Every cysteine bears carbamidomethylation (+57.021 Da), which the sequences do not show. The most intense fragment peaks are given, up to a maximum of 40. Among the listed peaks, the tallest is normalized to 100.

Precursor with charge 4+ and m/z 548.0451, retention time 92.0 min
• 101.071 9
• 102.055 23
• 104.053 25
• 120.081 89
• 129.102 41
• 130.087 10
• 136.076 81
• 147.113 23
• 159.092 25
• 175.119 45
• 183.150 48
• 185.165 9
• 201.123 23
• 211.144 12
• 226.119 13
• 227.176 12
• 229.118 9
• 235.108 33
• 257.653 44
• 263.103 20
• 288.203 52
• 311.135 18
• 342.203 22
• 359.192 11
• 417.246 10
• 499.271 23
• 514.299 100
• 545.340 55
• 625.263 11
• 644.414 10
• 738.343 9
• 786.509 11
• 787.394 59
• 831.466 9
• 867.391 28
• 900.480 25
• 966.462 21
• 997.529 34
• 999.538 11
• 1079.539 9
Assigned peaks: 102.055 = immonium E | 104.053 = immonium M | 136.076 = immonium Y | 175.119 = y(1) | 183.150 = LP-CO internal | 201.123 = EV-CO internal | 211.144 = LP internal | 227.176 = LL internal | 229.118 = EV internal | 257.653 = y(4)(2+) | 288.203 = y(2) | 342.203 = IEV internal | 417.246 = y(3) | 499.271 = y(9)(2+) | 514.299 = y(4) | 625.263 = b(5) | 738.343 = b(6) | 787.394 = y(7) | 867.391 = b(7) | 900.480 = y(8) | 966.462 = b(8) | 997.529 = y(9) | 1079.539 = b(9)
Assignment: MKDSYIEVLLPLGSEPELR
Chance of being right: 0.99
Chemical formula: C98H161N23O31S | Theoretical neutral mass: 2188.1450 Da | Precursor error: +2.9 ppm | Protein's organism: Homo sapiens | Precursor neutral mass: 2188.151 Da | Order taken from the database: M1-Y5, G13-E15

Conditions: The sample was taken from Homo sapiens. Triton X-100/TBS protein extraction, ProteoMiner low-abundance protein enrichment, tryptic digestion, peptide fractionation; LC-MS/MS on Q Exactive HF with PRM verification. Sample details: material: kidney tissue; method: LC-MS/MS, Q Exactive HF. enzyme=trypsin. MS2 fragmentation method: HCD.